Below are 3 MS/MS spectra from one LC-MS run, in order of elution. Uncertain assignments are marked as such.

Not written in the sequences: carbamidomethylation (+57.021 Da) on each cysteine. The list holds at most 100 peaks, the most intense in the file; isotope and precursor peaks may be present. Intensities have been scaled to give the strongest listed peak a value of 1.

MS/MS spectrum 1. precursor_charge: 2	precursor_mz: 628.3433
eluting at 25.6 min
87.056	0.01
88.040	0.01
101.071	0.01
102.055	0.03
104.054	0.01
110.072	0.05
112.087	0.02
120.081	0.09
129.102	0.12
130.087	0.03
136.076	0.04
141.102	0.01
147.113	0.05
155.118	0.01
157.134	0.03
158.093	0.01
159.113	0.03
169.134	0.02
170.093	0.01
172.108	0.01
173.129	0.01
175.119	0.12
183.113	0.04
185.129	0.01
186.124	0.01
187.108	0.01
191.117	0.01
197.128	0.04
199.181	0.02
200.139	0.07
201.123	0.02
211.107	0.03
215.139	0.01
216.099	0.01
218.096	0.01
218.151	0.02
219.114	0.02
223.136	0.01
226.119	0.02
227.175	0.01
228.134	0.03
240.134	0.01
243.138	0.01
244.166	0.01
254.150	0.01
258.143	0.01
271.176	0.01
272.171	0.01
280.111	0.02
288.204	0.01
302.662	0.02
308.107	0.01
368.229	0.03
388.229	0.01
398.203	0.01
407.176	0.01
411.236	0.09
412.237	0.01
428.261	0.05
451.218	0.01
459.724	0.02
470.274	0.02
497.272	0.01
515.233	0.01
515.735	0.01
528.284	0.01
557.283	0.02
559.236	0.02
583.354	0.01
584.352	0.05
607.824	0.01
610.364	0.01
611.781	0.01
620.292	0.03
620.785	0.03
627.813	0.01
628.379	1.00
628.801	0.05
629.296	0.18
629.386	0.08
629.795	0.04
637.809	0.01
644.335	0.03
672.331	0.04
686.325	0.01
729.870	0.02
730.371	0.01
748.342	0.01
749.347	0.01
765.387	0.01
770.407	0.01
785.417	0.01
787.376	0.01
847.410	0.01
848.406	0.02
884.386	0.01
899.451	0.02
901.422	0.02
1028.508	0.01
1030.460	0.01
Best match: LLNESDIPPTR picked at isotope +1 - very weak, 25%
Fragment annotation: 87.056 Imm-N, 88.040 Imm-D, 102.055 Imm-E, 112.087 Imm-R-NH3, 158.093 y1-NH3+, 175.119 y1+, 199.181 a2+, 227.175 b2+, 470.274 y4+, 557.283 b5+, 583.354 y5+, 584.352 y5+ isotope, 672.331 b6+, 785.417 b7+, 1028.508 y9+

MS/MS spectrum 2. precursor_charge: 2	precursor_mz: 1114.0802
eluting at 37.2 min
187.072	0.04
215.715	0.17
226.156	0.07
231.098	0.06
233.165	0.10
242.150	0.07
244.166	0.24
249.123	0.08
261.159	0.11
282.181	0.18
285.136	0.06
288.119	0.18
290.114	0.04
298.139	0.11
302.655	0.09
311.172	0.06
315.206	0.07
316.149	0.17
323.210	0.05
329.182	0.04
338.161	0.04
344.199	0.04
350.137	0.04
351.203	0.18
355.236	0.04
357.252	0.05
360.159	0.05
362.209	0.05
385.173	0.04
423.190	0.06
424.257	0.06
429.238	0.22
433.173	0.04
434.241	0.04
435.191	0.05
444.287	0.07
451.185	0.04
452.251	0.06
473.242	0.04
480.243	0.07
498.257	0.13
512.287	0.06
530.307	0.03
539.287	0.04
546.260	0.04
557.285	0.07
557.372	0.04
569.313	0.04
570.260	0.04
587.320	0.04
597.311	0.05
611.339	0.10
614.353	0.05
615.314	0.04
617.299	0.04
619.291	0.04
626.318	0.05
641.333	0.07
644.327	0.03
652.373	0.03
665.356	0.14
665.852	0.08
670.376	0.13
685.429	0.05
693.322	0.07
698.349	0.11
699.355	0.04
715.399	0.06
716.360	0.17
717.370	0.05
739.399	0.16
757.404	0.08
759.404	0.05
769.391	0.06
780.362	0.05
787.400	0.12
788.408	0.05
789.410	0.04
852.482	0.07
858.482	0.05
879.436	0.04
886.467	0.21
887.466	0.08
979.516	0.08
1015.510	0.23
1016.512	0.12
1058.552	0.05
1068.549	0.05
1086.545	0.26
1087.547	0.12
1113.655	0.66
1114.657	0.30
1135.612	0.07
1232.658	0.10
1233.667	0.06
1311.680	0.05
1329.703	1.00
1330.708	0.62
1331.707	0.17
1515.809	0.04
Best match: LFTEGYSVPPGVTYTAVEAPK picked at isotope +1 - strong, 90%
Calculated monoisotopic mass: 2225.1256 Da | Share of listed intensity explained: 40% | Bonds covered: 11 of 20 | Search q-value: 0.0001 | Order not fixed by the main ion series: L1-F2, E4-Y6, S7-V8, G11-V12, T13-Y14, A16-E18, P20-K21
Fragment annotation: 226.156 y2-H2O+, 233.165 a2+, 244.166 y2+, 261.159 b2+, 288.119 TEG internal, 298.139 EAP internal, 315.206 y3+, 344.199 b3-H2O+, 350.137 EGY internal, 351.203 VPPG internal, 362.209 b3+, 435.191 FTEG internal, 451.185 TEGY internal, 452.251 PPGVT internal, 473.242 b4-H2O+, 614.353 y6+, 615.314 PPGVTY internal, 665.356 y13++, 665.852 y13++ isotope, 693.322 b6-H2O+, 715.399 y7+, 780.362 b7-H2O+, 879.436 b8-H2O+, 979.516 y9+, 1135.612 y11+, 1232.658 y12+, 1233.667 y12+ isotope, 1311.680 y13-H2O+, 1329.703 y13+, 1330.708 y13+ isotope, 1331.707 y13+ 2nd isotope, 1515.809 y15+

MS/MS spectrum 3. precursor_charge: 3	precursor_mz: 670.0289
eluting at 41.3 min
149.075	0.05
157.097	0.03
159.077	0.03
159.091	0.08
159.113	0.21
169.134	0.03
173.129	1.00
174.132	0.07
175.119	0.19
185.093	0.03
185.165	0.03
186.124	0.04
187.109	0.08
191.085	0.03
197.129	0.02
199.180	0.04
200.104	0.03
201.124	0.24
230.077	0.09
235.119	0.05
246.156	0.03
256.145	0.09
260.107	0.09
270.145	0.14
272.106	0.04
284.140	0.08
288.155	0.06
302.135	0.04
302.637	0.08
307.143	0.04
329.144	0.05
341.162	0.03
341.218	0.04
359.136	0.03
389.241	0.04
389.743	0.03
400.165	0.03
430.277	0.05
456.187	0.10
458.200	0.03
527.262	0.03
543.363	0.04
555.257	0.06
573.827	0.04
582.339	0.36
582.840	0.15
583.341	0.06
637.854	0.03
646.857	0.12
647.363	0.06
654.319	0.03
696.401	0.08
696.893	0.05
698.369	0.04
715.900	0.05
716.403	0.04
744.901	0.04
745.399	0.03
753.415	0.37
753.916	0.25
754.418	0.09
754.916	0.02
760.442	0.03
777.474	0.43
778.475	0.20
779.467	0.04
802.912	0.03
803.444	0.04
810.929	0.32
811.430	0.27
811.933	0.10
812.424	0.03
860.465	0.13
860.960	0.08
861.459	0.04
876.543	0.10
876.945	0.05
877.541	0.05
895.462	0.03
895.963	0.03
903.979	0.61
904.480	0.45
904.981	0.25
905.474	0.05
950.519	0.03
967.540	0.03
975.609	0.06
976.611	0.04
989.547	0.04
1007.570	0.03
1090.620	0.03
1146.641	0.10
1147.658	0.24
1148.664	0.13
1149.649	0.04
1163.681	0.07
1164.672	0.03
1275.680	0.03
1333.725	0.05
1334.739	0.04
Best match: SISVDNVEPVFYNLVRR picked at isotope +1 - very strong, 99%
Calculated monoisotopic mass: 2006.0585 Da | Share of listed intensity explained: 66% | Bonds covered: 9 of 16 | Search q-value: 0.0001 | Order not fixed by the main ion series: S1-I2, P9-V10, F11-R16
Fragment annotation: 159.113 SV-CO internal, 169.134 PV-CO internal, 173.129 a2+, 174.132 a2+ isotope, 175.119 y1+, 187.109 SV internal, 197.129 PV internal, 201.124 b2+, 230.077 DN internal, 270.145 b3-H2O+, 288.155 b3+, 302.135 SVD internal, 329.144 VDN internal, 573.827 y9-NH3++, 582.339 y9++, 582.840 y9++ isotope, 583.341 y9++ 2nd isotope, 637.854 y10-H2O++, 646.857 y10++, 647.363 y10++ isotope, 696.401 y11++, 744.901 y12-NH3++, 745.399 y12-NH3++ isotope, 753.415 y12++, 753.916 y12++ isotope, 754.418 y12++ 2nd isotope, 754.916 y12++ 3rd isotope, 810.929 y13++, 811.430 y13++ isotope, 811.933 y13++ 2nd isotope, 860.465 y14++, 860.960 y14++ isotope, 861.459 y14++ 2nd isotope, 895.462 y15-NH3++, 895.963 y15-NH3++ isotope, 903.979 y15++, 904.480 y15++ isotope, 904.981 y15++ 2nd isotope, 905.474 y15++ 3rd isotope, 950.519 y7-NH3+, 967.540 y7+, 1146.641 y9-NH3+, 1275.680 y10-NH3+

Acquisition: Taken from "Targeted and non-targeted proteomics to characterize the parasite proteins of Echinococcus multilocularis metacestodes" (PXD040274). The sample comes from Echinococcus multilocularis. Sample details: material: metacestode vesicle tissue; method: nanoLC C18, Q Exactive, data-dependent label-free. The enzyme used for digestion was trypsin. Fragmentation by HCD.